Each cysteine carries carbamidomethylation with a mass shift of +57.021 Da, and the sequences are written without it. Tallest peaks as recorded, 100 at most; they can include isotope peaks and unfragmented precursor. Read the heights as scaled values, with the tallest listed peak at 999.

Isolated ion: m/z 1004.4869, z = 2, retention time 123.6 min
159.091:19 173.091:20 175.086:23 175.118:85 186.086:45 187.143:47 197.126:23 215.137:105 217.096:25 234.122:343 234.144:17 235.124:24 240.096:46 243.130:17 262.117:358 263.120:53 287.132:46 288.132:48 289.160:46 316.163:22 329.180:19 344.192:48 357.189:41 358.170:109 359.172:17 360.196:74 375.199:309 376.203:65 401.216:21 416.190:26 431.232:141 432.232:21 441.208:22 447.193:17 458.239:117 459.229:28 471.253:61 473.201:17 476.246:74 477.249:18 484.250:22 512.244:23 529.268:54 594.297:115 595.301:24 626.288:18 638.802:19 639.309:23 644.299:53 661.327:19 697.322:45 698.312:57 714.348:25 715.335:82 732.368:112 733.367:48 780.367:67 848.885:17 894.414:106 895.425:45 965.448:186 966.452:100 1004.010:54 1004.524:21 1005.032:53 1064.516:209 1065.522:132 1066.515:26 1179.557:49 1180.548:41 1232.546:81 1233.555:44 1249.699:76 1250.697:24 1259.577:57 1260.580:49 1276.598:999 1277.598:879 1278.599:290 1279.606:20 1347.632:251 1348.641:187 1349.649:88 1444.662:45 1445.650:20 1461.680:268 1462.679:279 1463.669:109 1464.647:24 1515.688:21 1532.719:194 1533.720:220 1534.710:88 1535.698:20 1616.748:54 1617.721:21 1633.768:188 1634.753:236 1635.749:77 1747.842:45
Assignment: NFLTANAPDVANWYAANR
Assignment confidence: 99%
Calculated mass: 2006.9599 Da | Precursor mass error: -0.3 ppm | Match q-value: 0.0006 | Residues the ladder does not order: N1-F2
Labelled peaks:
  175.12 y1
  289.16 y2
  360.20 y3
  431.23 y4
  594.30 y5
  780.37 y6
  894.41 y7
  965.45 y8
  1064.52 y9
  1179.56 y10
  1276.60 y11
  638.80 y11^2
  1347.63 y12
  1461.68 y13
  1532.72 y14
  1633.77 y15
  262.12 b2
  375.20 b3
  476.25 b4
  661.33 b6
  732.37 b7
  1259.58 y11-NH3
  1444.66 y13-NH3
  1515.69 y14-NH3
  1616.75 y15-NH3
  357.19 b3-H2O
  358.17 b3-NH3
  458.24 b4-H2O
  529.27 b5-H2O
  644.30 b6-NH3
  714.35 b7-H2O
  715.34 b7-NH3
  234.12 a2
  173.09 int. TA
  186.09 int. AN
  187.14 int. LT-CO
  197.13 int. LT-H2O
  215.14 int. LT
  287.13 int. TAN
  159.09 immonium W
  235.12 a2 iso1
  263.12 b2 iso1
  359.17 b3-NH3 iso1
  376.20 b3 iso1
  432.23 y4 iso1
  477.25 b4 iso1
  595.30 y5 iso1
  639.31 y11^2 iso1
  733.37 b7 iso1
  895.43 y7 iso1
  966.45 y8 iso1
  1065.52 y9 iso1
  1260.58 y11-NH3 iso1
  1277.60 y11 iso1
  1278.60 y11 iso2
  1279.61 y11 iso3
  1348.64 y12 iso1
  1349.65 y12 iso2
  1462.68 y13 iso1
  1533.72 y14 iso1

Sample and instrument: The digest was prepared with trypsin. MS instrument: Q Exactive.